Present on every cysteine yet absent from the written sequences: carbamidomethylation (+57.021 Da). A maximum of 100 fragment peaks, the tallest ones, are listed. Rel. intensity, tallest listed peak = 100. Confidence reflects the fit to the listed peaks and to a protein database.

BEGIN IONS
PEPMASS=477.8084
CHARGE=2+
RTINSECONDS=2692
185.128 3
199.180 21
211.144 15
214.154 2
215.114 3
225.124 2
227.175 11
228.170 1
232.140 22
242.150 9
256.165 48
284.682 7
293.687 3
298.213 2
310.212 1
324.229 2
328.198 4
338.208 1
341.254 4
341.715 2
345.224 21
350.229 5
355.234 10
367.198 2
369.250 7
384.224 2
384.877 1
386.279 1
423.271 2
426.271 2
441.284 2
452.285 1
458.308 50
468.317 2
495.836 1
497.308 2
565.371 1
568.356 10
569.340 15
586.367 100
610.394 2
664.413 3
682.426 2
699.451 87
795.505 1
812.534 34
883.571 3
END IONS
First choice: AALLQLLGR [confident]
Molecular formula: C43H79N13O11
Theoretical neutral mass: 953.6022 Da
Precursor error: +0.0 ppm
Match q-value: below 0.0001
Protein match: Holocytochrome c-type synthase (CTHT_0046440, G0S9M6)
Protein positions: 238-246
Species: Chaetomium thermophilum
Precursor neutral mass: 953.602 Da
Order taken from the database: G8-R9
What each peak is: 232.140 y2, 345.224 y3, 458.308 y4, 586.367 y5, 293.687 y5²⁺, 699.451 y6, 350.229 y6²⁺, 812.534 y7, 883.571 y8, 256.165 b3, 369.250 b4, 497.308 b5, 610.394 b6, 215.114 y2-NH3, 328.198 y3-NH3, 441.284 y4-NH3, 569.340 y5-NH3, 682.426 y6-NH3, 341.715 y6-NH3²⁺, 795.505 y7-NH3, 228.170 a3, 341.254 a4, 185.128 int. AL, 199.180 int. LL-CO, 214.154 int. LQ-CO, 227.175 int. LL, 242.150 int. LQ, 298.213 int. ALL, 355.234 int. LLQ, 426.271 int. ALLQ, 468.317 int. LLQL

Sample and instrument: Derived from Thermochaetoides thermophila. Conditions of this sample: material: purified mitochondrial complex I. The digesting enzyme was trypsin. Mass spectrometer Orbitrap Fusion Lumos, fragmentation HCD.